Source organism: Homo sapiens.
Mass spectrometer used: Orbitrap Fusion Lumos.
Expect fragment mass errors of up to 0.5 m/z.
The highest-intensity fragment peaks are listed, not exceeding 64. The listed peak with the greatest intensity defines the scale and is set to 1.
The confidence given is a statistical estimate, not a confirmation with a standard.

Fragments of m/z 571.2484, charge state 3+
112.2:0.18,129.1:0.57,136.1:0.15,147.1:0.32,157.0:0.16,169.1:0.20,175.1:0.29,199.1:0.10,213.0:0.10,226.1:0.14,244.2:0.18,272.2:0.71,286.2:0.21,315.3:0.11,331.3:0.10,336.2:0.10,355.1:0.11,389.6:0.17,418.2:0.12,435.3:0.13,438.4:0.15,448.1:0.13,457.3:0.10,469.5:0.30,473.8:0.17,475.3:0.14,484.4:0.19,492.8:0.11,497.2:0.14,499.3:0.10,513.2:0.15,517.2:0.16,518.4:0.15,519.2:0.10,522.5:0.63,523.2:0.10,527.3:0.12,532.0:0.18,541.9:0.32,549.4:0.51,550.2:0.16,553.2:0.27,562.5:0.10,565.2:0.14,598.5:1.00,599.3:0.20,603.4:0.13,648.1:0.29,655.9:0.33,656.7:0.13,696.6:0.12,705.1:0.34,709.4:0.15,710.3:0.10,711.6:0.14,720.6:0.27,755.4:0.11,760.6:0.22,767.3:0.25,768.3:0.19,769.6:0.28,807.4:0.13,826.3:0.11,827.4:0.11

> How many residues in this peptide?
Its length is 15 residues.

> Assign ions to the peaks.
272.2 -> y2 +PR | 709.4 -> y6 | 484.4 -> y8(2+) +EE | 541.9 -> y9(2+) +D | 598.5 -> y10(2+) +L | 648.1 -> y11(2+) +V | 705.1 -> y12(2+) +N | 418.2 -> b4 | 517.2 -> b5 +V | 497.2 -> y4-98 | 549.4 -> y10-98(2+) | 655.9 -> y12-98(2+) | 147.1 -> a2 | 175.1 -> y1 or b2 | 769.6 -> y13(2+) or b14(2+)

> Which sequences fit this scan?
SSENVLDEEGGRS[+79.9663]PR, 99%